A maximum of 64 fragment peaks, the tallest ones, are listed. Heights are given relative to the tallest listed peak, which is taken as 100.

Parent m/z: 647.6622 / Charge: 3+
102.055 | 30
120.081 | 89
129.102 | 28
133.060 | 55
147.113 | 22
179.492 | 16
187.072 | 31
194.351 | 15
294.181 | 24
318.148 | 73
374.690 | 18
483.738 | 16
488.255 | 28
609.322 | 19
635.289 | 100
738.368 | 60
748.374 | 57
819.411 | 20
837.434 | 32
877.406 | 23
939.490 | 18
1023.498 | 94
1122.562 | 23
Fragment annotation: y1 +K at 147.113; y2 +F at 294.181; y5 +DSI at 609.322; y6 +E at 738.368; y7 +V at 837.434; y8^2+ +E at 483.738; y9 +G at 1023.498; y10 +V at 1122.562; b4 at 488.255; b5 +M[Oxidation] at 635.289; b6 +L at 748.374; b7 +A at 819.411; y1-H2O at 129.102; int GE at 187.072; imm E at 102.055; imm F at 120.081
Top candidate: VQM[Oxidation]IM[Oxidation]LAVGEVEDSIFK, very high
Molecular formula: C85H141N19O28S2
Protein match: 5'-3' exoribonuclease 2 (Xrn2, Q9DBR1)
Residues: 389-405
Protein's organism: Mus musculus
Observed mass: 1939.965 Da

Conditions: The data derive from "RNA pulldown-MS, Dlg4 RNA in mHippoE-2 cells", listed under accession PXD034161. The sample under study is from Mus musculus. The sample: strain: mHippoE-2; material: hippocampal cell line lysate; extract: RNA pulldown, streptavidin-agarose, biotin elution. The digestion used trypsin. Acquired on Q Exactive HF.